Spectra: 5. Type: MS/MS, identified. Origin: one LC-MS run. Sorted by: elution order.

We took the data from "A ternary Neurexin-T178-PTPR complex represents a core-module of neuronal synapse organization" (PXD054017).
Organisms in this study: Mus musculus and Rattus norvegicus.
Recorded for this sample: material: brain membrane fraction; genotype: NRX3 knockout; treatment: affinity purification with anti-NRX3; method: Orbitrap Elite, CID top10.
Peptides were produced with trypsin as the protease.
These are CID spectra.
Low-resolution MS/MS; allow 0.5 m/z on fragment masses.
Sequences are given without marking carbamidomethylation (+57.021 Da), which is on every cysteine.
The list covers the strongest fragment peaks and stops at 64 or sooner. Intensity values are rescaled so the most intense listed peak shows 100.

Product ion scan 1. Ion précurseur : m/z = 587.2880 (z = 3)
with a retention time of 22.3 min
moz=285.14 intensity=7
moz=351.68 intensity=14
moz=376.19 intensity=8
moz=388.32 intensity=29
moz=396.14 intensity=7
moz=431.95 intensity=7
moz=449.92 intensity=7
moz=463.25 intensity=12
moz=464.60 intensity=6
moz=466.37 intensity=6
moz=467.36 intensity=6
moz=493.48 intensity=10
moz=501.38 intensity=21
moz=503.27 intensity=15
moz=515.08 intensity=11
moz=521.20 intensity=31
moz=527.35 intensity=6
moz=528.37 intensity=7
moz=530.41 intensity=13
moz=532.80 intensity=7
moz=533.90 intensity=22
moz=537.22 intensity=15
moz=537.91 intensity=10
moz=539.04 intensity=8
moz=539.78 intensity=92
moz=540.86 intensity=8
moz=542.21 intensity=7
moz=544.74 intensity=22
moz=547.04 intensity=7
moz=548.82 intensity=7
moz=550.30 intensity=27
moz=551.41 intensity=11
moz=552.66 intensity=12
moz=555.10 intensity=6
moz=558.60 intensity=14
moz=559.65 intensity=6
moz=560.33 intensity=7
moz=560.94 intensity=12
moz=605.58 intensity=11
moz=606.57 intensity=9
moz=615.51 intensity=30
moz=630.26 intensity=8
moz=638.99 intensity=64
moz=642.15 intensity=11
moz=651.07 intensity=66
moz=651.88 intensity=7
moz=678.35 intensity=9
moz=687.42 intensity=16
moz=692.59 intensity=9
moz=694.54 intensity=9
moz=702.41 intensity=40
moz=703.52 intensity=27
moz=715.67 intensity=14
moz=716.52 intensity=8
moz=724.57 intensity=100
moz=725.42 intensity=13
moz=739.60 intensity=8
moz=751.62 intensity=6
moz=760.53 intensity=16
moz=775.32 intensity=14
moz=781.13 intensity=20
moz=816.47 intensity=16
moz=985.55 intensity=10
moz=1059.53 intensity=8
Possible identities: {"AGALM(+15.99)ARPNSPQSSGSGR": "99%"}
Share of listed intensity explained: 46% | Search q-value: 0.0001
Fragment assignments:
moz=285.14 intensity=7 id=?
moz=351.68 intensity=14 id=?
moz=376.19 intensity=8 id=y4
moz=388.32 intensity=29 id=y8^2
moz=396.14 intensity=7 id=?
moz=431.95 intensity=7 id=y9^2
moz=449.92 intensity=7 id=b9^2
moz=463.25 intensity=12 id=y5
moz=464.60 intensity=6 id=?
moz=466.37 intensity=6 id=?
moz=467.36 intensity=6 id=?
moz=493.48 intensity=10 id=b10^2
moz=501.38 intensity=21 id=?
moz=503.27 intensity=15 id=a6
moz=515.08 intensity=11 id=?
moz=521.20 intensity=31 id=y15^3
moz=527.35 intensity=6 id=?
moz=528.37 intensity=7 id=y11-H2O^2
moz=530.41 intensity=13 id=?
moz=532.80 intensity=7 id=b11-H2O^2
moz=533.90 intensity=22 id=?
moz=537.22 intensity=15 id=y11^2
moz=537.91 intensity=10 id=?
moz=539.04 intensity=8 id=?
moz=539.78 intensity=92 id=?
moz=540.86 intensity=8 id=?
moz=542.21 intensity=7 id=?
moz=544.74 intensity=22 id=y16^3
moz=547.04 intensity=7 id=?
moz=548.82 intensity=7 id=?
moz=550.30 intensity=27 id=y6
moz=551.41 intensity=11 id=y6 13C
moz=552.66 intensity=12 id=?
moz=555.10 intensity=6 id=?
moz=558.60 intensity=14 id=?
moz=559.65 intensity=6 id=?
moz=560.33 intensity=7 id=?
moz=560.94 intensity=12 id=?
moz=605.58 intensity=11 id=?
moz=606.57 intensity=9 id=?
moz=615.51 intensity=30 id=y12^2
moz=630.26 intensity=8 id=?
moz=638.99 intensity=64 id=?
moz=642.15 intensity=11 id=?
moz=651.07 intensity=66 id=y13^2
moz=651.88 intensity=7 id=?
moz=678.35 intensity=9 id=y7
moz=687.42 intensity=16 id=b7
moz=692.59 intensity=9 id=?
moz=694.54 intensity=9 id=?
moz=702.41 intensity=40 id=?
moz=703.52 intensity=27 id=?
moz=715.67 intensity=14 id=?
moz=716.52 intensity=8 id=?
moz=724.57 intensity=100 id=y14^2
moz=725.42 intensity=13 id=?
moz=739.60 intensity=8 id=?
moz=751.62 intensity=6 id=?
moz=760.53 intensity=16 id=?
moz=775.32 intensity=14 id=y8
moz=781.13 intensity=20 id=y15^2
moz=816.47 intensity=16 id=y16^2
moz=985.55 intensity=10 id=b10
moz=1059.53 intensity=8 id=?

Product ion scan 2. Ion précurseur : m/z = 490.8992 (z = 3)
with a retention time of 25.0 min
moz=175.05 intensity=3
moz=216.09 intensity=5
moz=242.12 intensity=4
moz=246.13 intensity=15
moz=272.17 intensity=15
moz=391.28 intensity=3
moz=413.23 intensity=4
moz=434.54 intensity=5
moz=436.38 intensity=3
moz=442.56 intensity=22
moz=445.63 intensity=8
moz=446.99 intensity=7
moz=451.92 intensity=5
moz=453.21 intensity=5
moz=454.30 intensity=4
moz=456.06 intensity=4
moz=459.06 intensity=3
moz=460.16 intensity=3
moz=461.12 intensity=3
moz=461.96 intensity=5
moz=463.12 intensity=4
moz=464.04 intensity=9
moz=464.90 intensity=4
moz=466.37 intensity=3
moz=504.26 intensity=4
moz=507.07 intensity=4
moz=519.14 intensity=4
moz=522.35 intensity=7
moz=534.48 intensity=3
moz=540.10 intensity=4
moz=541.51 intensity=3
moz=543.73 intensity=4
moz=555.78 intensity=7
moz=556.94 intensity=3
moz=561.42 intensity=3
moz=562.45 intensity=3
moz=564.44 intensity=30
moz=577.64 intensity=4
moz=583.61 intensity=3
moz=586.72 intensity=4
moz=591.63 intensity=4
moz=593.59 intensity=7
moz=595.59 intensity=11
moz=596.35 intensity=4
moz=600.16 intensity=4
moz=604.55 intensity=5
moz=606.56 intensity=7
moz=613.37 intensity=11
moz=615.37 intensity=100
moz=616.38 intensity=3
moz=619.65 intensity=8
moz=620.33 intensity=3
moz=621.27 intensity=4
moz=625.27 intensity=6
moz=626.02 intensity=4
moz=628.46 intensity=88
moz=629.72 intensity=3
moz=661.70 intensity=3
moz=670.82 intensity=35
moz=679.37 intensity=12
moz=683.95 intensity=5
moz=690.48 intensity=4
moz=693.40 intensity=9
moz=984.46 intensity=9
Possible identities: {"IQGETHDSIEDAR": "99%"}
Share of listed intensity explained: 29% | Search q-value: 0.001
Fragment assignments:
moz=175.05 intensity=3 id=y1
moz=216.09 intensity=5 id=?
moz=242.12 intensity=4 id=b2
moz=246.13 intensity=15 id=y2
moz=272.17 intensity=15 id=?
moz=391.28 intensity=3 id=?
moz=413.23 intensity=4 id=?
moz=434.54 intensity=5 id=?
moz=436.38 intensity=3 id=?
moz=442.56 intensity=22 id=?
moz=445.63 intensity=8 id=?
moz=446.99 intensity=7 id=?
moz=451.92 intensity=5 id=?
moz=453.21 intensity=5 id=?
moz=454.30 intensity=4 id=?
moz=456.06 intensity=4 id=?
moz=459.06 intensity=3 id=?
moz=460.16 intensity=3 id=?
moz=461.12 intensity=3 id=?
moz=461.96 intensity=5 id=?
moz=463.12 intensity=4 id=?
moz=464.04 intensity=9 id=?
moz=464.90 intensity=4 id=?
moz=466.37 intensity=3 id=?
moz=504.26 intensity=4 id=?
moz=507.07 intensity=4 id=?
moz=519.14 intensity=4 id=?
moz=522.35 intensity=7 id=y9^2
moz=534.48 intensity=3 id=?
moz=540.10 intensity=4 id=?
moz=541.51 intensity=3 id=?
moz=543.73 intensity=4 id=?
moz=555.78 intensity=7 id=b10^2
moz=556.94 intensity=3 id=?
moz=561.42 intensity=3 id=?
moz=562.45 intensity=3 id=?
moz=564.44 intensity=30 id=?
moz=577.64 intensity=4 id=?
moz=583.61 intensity=3 id=?
moz=586.72 intensity=4 id=y10^2
moz=591.63 intensity=4 id=?
moz=593.59 intensity=7 id=?
moz=595.59 intensity=11 id=?
moz=596.35 intensity=4 id=?
moz=600.16 intensity=4 id=?
moz=604.55 intensity=5 id=?
moz=606.56 intensity=7 id=?
moz=613.37 intensity=11 id=b11^2
moz=615.37 intensity=100 id=y11^2
moz=616.38 intensity=3 id=?
moz=619.65 intensity=8 id=?
moz=620.33 intensity=3 id=?
moz=621.27 intensity=4 id=?
moz=625.27 intensity=6 id=?
moz=626.02 intensity=4 id=?
moz=628.46 intensity=88 id=?
moz=629.72 intensity=3 id=?
moz=661.70 intensity=3 id=?
moz=670.82 intensity=35 id=?
moz=679.37 intensity=12 id=y12^2
moz=683.95 intensity=5 id=?
moz=690.48 intensity=4 id=y6
moz=693.40 intensity=9 id=?
moz=984.46 intensity=9 id=?

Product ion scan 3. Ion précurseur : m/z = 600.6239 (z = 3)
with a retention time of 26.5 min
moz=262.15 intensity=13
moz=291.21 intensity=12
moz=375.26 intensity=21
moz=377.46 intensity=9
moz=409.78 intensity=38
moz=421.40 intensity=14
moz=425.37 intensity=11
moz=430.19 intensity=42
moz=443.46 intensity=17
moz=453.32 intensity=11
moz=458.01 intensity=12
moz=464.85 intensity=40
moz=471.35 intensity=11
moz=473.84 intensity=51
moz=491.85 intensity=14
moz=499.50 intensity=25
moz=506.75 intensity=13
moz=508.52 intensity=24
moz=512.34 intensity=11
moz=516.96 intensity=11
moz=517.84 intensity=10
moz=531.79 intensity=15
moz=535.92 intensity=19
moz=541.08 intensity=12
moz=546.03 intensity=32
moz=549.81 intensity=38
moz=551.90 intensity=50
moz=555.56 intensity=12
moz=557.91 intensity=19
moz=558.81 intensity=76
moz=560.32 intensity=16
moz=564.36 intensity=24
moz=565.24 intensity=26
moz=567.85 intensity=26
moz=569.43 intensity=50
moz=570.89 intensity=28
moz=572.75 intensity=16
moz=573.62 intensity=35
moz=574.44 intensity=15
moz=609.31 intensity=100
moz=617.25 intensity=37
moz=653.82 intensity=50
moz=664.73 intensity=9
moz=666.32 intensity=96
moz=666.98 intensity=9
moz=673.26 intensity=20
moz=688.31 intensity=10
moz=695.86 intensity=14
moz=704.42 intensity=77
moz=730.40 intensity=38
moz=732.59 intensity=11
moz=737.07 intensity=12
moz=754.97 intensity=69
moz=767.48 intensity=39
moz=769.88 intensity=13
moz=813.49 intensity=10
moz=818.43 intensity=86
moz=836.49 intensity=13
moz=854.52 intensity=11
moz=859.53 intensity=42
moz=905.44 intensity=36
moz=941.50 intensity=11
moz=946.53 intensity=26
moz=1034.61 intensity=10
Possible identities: {"RASQSSLESSTGPSYSR": "99%"}
Share of listed intensity explained: 36% | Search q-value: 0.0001
Fragment assignments:
moz=262.15 intensity=13 id=y2
moz=291.21 intensity=12 id=?
moz=375.26 intensity=21 id=?
moz=377.46 intensity=9 id=?
moz=409.78 intensity=38 id=?
moz=421.40 intensity=14 id=b8-H2O^2
moz=425.37 intensity=11 id=y3
moz=430.19 intensity=42 id=b8^2
moz=443.46 intensity=17 id=?
moz=453.32 intensity=11 id=?
moz=458.01 intensity=12 id=?
moz=464.85 intensity=40 id=?
moz=471.35 intensity=11 id=y9^2
moz=473.84 intensity=51 id=b9^2
moz=491.85 intensity=14 id=?
moz=499.50 intensity=25 id=?
moz=506.75 intensity=13 id=?
moz=508.52 intensity=24 id=?
moz=512.34 intensity=11 id=y4
moz=516.96 intensity=11 id=?
moz=517.84 intensity=10 id=?
moz=531.79 intensity=15 id=?
moz=535.92 intensity=19 id=y10^2
moz=541.08 intensity=12 id=?
moz=546.03 intensity=32 id=?
moz=549.81 intensity=38 id=?
moz=551.90 intensity=50 id=?
moz=555.56 intensity=12 id=?
moz=557.91 intensity=19 id=?
moz=558.81 intensity=76 id=?
moz=560.32 intensity=16 id=?
moz=564.36 intensity=24 id=?
moz=565.24 intensity=26 id=?
moz=567.85 intensity=26 id=b11^2
moz=569.43 intensity=50 id=?
moz=570.89 intensity=28 id=?
moz=572.75 intensity=16 id=?
moz=573.62 intensity=35 id=?
moz=574.44 intensity=15 id=?
moz=609.31 intensity=100 id=y5
moz=617.25 intensity=37 id=b6
moz=653.82 intensity=50 id=?
moz=664.73 intensity=9 id=?
moz=666.32 intensity=96 id=y6
moz=666.98 intensity=9 id=?
moz=673.26 intensity=20 id=?
moz=688.31 intensity=10 id=b14^2
moz=695.86 intensity=14 id=?
moz=704.42 intensity=77 id=?
moz=730.40 intensity=38 id=b7
moz=732.59 intensity=11 id=?
moz=737.07 intensity=12 id=?
moz=754.97 intensity=69 id=?
moz=767.48 intensity=39 id=y7
moz=769.88 intensity=13 id=b15^2
moz=813.49 intensity=10 id=b16^2 or y16-H2O^2
moz=818.43 intensity=86 id=?
moz=836.49 intensity=13 id=?
moz=854.52 intensity=11 id=y8
moz=859.53 intensity=42 id=b8
moz=905.44 intensity=36 id=?
moz=941.50 intensity=11 id=y9
moz=946.53 intensity=26 id=b9
moz=1034.61 intensity=10 id=?

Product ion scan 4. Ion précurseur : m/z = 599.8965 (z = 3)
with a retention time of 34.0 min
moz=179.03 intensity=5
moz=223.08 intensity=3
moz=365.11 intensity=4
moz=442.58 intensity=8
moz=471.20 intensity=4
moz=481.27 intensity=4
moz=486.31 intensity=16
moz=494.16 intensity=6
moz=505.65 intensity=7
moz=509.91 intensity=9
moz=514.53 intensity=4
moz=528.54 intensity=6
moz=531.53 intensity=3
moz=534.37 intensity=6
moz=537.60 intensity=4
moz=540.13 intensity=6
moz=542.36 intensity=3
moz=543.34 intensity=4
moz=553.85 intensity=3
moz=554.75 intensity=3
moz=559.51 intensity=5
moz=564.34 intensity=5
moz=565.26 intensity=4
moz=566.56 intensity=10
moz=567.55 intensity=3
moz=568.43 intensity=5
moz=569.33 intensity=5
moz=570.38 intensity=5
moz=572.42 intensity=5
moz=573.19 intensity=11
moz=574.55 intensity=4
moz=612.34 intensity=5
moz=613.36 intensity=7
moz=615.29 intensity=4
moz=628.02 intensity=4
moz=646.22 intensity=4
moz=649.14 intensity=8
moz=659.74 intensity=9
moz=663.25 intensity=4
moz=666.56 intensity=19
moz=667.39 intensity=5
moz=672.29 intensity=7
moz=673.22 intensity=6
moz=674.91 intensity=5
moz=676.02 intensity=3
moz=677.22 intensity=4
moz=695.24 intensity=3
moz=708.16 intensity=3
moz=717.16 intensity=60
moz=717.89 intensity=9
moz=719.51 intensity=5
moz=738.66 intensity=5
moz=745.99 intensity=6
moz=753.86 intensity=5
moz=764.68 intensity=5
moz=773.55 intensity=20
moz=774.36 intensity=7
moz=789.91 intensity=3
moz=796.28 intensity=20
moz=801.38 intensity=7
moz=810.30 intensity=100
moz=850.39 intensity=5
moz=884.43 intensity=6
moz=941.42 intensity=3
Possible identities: {"RGAHDAYSESEDDWC": "90%"}
Share of listed intensity explained: 33% | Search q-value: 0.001
Fragment assignments:
moz=179.03 intensity=5 id=y1
moz=223.08 intensity=3 id=?
moz=365.11 intensity=4 id=y2
moz=442.58 intensity=8 id=?
moz=471.20 intensity=4 id=?
moz=481.27 intensity=4 id=?
moz=486.31 intensity=16 id=?
moz=494.16 intensity=6 id=?
moz=505.65 intensity=7 id=?
moz=509.91 intensity=9 id=?
moz=514.53 intensity=4 id=?
moz=528.54 intensity=6 id=?
moz=531.53 intensity=3 id=?
moz=534.37 intensity=6 id=?
moz=537.60 intensity=4 id=?
moz=540.13 intensity=6 id=?
moz=542.36 intensity=3 id=?
moz=543.34 intensity=4 id=?
moz=553.85 intensity=3 id=?
moz=554.75 intensity=3 id=?
moz=559.51 intensity=5 id=?
moz=564.34 intensity=5 id=?
moz=565.26 intensity=4 id=?
moz=566.56 intensity=10 id=?
moz=567.55 intensity=3 id=?
moz=568.43 intensity=5 id=?
moz=569.33 intensity=5 id=?
moz=570.38 intensity=5 id=?
moz=572.42 intensity=5 id=?
moz=573.19 intensity=11 id=?
moz=574.55 intensity=4 id=?
moz=612.34 intensity=5 id=?
moz=613.36 intensity=7 id=?
moz=615.29 intensity=4 id=?
moz=628.02 intensity=4 id=?
moz=646.22 intensity=4 id=?
moz=649.14 intensity=8 id=?
moz=659.74 intensity=9 id=b12^2
moz=663.25 intensity=4 id=?
moz=666.56 intensity=19 id=?
moz=667.39 intensity=5 id=?
moz=672.29 intensity=7 id=?
moz=673.22 intensity=6 id=?
moz=674.91 intensity=5 id=?
moz=676.02 intensity=3 id=?
moz=677.22 intensity=4 id=?
moz=695.24 intensity=3 id=?
moz=708.16 intensity=3 id=?
moz=717.16 intensity=60 id=b13^2
moz=717.89 intensity=9 id=?
moz=719.51 intensity=5 id=?
moz=738.66 intensity=5 id=?
moz=745.99 intensity=6 id=?
moz=753.86 intensity=5 id=?
moz=764.68 intensity=5 id=?
moz=773.55 intensity=20 id=?
moz=774.36 intensity=7 id=?
moz=789.91 intensity=3 id=?
moz=796.28 intensity=20 id=?
moz=801.38 intensity=7 id=?
moz=810.30 intensity=100 id=b14^2
moz=850.39 intensity=5 id=?
moz=884.43 intensity=6 id=?
moz=941.42 intensity=3 id=?

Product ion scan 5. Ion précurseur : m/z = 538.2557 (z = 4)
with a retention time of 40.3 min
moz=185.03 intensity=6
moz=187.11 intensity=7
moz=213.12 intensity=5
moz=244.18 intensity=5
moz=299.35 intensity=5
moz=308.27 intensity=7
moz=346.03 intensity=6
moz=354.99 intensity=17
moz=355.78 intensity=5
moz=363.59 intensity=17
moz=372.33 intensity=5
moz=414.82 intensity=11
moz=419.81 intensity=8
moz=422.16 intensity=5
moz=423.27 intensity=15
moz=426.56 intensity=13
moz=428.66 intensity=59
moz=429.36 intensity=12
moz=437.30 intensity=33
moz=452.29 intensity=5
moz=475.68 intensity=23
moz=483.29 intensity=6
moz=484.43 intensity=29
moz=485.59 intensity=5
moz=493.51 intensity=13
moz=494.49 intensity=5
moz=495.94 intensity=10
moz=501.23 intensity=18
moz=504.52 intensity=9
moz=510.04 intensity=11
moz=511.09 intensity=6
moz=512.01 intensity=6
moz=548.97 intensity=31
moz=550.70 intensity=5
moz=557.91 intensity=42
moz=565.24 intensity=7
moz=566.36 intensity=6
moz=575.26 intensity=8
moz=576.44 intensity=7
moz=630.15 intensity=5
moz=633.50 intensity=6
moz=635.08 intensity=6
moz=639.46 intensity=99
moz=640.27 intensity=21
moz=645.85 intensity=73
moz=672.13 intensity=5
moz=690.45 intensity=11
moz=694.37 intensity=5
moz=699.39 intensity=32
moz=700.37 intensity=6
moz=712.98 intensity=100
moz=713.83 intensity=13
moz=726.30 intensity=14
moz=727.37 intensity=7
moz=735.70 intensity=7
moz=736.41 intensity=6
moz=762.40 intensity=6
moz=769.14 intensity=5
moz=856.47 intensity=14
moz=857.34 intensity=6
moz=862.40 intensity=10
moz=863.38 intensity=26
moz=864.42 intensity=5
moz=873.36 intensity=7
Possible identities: {"SQREPQFYEEPGHLNYR": "99%"}
Share of listed intensity explained: 59% | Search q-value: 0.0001
Fragment assignments:
moz=185.03 intensity=6 id=?
moz=187.11 intensity=7 id=?
moz=213.12 intensity=5 id=?
moz=244.18 intensity=5 id=?
moz=299.35 intensity=5 id=?
moz=308.27 intensity=7 id=?
moz=346.03 intensity=6 id=?
moz=354.99 intensity=17 id=?
moz=355.78 intensity=5 id=?
moz=363.59 intensity=17 id=b6^2
moz=372.33 intensity=5 id=?
moz=414.82 intensity=11 id=?
moz=419.81 intensity=8 id=?
moz=422.16 intensity=5 id=?
moz=423.27 intensity=15 id=?
moz=426.56 intensity=13 id=y10^3
moz=428.66 intensity=59 id=y7^2
moz=429.36 intensity=12 id=?
moz=437.30 intensity=33 id=b7^2
moz=452.29 intensity=5 id=y3
moz=475.68 intensity=23 id=y11^3
moz=483.29 intensity=6 id=b4-H2O
moz=484.43 intensity=29 id=?
moz=485.59 intensity=5 id=?
moz=493.51 intensity=13 id=y8^2
moz=494.49 intensity=5 id=?
moz=495.94 intensity=10 id=?
moz=501.23 intensity=18 id=b4
moz=504.52 intensity=9 id=?
moz=510.04 intensity=11 id=?
moz=511.09 intensity=6 id=?
moz=512.01 intensity=6 id=?
moz=548.97 intensity=31 id=y9-H2O^2
moz=550.70 intensity=5 id=?
moz=557.91 intensity=42 id=y9^2
moz=565.24 intensity=7 id=y4
moz=566.36 intensity=6 id=?
moz=575.26 intensity=8 id=?
moz=576.44 intensity=7 id=?
moz=630.15 intensity=5 id=?
moz=633.50 intensity=6 id=?
moz=635.08 intensity=6 id=?
moz=639.46 intensity=99 id=y10^2
moz=640.27 intensity=21 id=?
moz=645.85 intensity=73 id=y15^3
moz=672.13 intensity=5 id=?
moz=690.45 intensity=11 id=?
moz=694.37 intensity=5 id=?
moz=699.39 intensity=32 id=?
moz=700.37 intensity=6 id=?
moz=712.98 intensity=100 id=y11^2
moz=713.83 intensity=13 id=?
moz=726.30 intensity=14 id=b6
moz=727.37 intensity=7 id=b6 13C
moz=735.70 intensity=7 id=?
moz=736.41 intensity=6 id=?
moz=762.40 intensity=6 id=?
moz=769.14 intensity=5 id=?
moz=856.47 intensity=14 id=y7
moz=857.34 intensity=6 id=y7 13C
moz=862.40 intensity=10 id=?
moz=863.38 intensity=26 id=?
moz=864.42 intensity=5 id=?
moz=873.36 intensity=7 id=b7